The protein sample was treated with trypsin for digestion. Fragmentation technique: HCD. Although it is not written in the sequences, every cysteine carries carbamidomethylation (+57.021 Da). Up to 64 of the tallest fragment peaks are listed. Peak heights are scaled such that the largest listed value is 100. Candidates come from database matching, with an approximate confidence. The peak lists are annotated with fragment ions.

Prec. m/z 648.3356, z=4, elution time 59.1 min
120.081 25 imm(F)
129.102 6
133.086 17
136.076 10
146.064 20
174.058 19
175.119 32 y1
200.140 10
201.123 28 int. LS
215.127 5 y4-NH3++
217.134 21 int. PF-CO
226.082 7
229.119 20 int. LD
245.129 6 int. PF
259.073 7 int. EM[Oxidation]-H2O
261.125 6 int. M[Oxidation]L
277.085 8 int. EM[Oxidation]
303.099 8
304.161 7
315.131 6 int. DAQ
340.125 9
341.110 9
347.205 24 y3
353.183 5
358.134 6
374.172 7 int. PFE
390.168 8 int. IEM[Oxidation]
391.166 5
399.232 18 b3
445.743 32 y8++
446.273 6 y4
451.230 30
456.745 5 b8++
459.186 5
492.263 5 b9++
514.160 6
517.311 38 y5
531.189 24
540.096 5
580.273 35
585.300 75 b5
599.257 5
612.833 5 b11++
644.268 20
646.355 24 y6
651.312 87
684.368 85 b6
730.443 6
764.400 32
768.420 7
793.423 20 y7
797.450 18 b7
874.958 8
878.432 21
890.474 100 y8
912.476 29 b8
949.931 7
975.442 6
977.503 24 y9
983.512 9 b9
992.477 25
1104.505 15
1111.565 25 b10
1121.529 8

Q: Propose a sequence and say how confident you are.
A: RELADVLDAQIEM[Oxidation]LSPFEAVATR (prob. 99%)

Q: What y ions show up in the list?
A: y1, y3, y4, y5, y6, y7, y8 and y9.

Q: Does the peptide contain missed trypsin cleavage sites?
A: 1 in total, after R1.

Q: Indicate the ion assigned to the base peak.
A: At m/z 890.474 the ion is y8, which denotes the last 8 residues (PFEAVATR), charge 1+.

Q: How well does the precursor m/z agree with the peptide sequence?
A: The m/z calculates to 648.3350, so the error is +0.9 ppm.